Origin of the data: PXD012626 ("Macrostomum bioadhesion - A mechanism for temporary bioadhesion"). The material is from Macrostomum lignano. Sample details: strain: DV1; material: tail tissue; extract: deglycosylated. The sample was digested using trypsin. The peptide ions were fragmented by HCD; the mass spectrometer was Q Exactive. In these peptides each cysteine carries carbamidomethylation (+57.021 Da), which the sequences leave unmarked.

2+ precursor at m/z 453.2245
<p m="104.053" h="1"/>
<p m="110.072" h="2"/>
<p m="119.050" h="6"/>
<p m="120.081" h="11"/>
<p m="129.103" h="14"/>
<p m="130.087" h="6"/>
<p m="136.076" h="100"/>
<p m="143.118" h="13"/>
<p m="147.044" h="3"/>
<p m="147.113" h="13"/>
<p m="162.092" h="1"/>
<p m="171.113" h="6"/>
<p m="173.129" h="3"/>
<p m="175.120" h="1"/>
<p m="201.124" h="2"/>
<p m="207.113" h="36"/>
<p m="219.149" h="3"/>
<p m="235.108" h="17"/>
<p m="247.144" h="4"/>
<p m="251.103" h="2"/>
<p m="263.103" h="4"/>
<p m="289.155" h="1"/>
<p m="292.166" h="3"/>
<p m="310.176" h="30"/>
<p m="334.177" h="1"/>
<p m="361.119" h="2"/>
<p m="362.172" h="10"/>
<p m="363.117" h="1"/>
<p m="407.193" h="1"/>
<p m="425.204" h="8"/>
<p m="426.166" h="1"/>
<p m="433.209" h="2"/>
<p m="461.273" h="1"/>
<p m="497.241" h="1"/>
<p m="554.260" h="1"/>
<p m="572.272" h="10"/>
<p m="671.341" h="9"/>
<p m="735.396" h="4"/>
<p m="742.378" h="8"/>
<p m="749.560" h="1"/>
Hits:
1. YAVFDYK (near certain, 99%)
Calculated monoisotopic mass: 904.4331 Da | Precursor mass error: +1.5 ppm | Share of listed intensity explained: 91% | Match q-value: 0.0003 | Protein: ADF-H domain-containing protein (BOX15_Mlig023025g2, A0A267GWC8) | Species: Macrostomum lignano | Precursor neutral mass: 904.434 Da
Fragment ions: 120.081 -> imm(F); 129.103 -> y1-H2O; 130.087 -> y1-NH3; 136.076 -> imm(Y); 143.118 -> AV-CO internal; 147.113 -> y1; 171.113 -> AV internal; 207.113 -> a2; 219.149 -> VF-CO internal; 235.108 -> b2; 247.144 -> VF internal; 263.103 -> FD internal; 292.166 -> y2-H2O; 310.176 -> y2; 334.177 -> b3; 362.172 -> VFD internal; 407.193 -> y3-H2O; 425.204 -> y3; 426.166 -> FDY internal; 433.209 -> AVFD internal; 554.260 -> y4-H2O; 572.272 -> y4; 671.341 -> y5; 742.378 -> y6